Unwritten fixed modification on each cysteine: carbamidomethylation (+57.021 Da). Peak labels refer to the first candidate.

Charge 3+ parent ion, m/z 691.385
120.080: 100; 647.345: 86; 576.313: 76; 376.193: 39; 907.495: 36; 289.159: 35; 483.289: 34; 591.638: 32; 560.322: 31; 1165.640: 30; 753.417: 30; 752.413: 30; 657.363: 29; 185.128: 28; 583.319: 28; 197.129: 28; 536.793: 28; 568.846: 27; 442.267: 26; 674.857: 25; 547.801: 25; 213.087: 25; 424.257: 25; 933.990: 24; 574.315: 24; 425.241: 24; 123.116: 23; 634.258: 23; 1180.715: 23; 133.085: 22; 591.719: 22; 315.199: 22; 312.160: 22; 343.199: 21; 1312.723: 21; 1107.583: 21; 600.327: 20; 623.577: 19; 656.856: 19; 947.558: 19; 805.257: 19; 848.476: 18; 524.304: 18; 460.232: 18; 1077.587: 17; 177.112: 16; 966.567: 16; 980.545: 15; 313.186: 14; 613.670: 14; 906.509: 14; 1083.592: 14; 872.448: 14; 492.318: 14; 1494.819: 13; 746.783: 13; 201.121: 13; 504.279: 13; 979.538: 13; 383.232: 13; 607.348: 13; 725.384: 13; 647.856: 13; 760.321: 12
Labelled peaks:
y2 +NR 289.159
y3 +S 376.193
y5 +SL 576.313
y6 +A 647.345
y8 +FL 907.495
y10 +EA 1107.583
b4 343.199
b5 +V 442.267
b8 +DPV 753.417
b12 1165.640
b13 +F 1312.723
b5-H2O 424.257
b9-H2O 848.476
b10-H2O 947.558
int(DPVI) 425.241
imm. F 120.080
Interpretation: AGLTVDPVIVEAFLASLSNR - 0.99
Monoisotopic mass: 2071.1314 Da
Intensity explained: 39%
Protein match: Phosphatidylinositol 4-kinase alpha (PI4KA, P42356)
Protein positions: 579-598
Observed mass: 2071.133 Da
Order not shown by the fragments: A1-T4, D6-V8, I9-V10, E11-A12, S16-L17, N19-R20

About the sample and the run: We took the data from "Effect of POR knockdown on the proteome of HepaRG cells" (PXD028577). Organism of origin: Homo sapiens. Cleavage enzyme: trypsin. Run on 6550 iFunnel Q-TOF LC/MS.